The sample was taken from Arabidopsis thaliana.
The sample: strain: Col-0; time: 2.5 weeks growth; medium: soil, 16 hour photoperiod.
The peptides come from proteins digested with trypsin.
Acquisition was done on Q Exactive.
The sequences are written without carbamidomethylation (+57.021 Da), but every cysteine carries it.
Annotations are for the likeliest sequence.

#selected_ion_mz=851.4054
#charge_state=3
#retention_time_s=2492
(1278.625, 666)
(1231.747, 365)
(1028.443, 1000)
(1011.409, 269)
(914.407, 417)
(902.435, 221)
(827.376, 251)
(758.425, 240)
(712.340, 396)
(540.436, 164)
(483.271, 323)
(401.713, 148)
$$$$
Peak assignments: y5 483.271 | y8 712.340 | y9 827.376 | y10 914.407 | y11 1028.443 | b12 1278.625 | y11-17 1011.409
Peptide call: KSLTDFLTEAGDFVNSDGGDGGPPR, probability 90%
Molecular formula: C109H166N30O41; Precursor mass error: +4.6 ppm; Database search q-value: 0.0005; Stretches of unproven order: K1-D12, F13-V14, G18-D20, G21-R25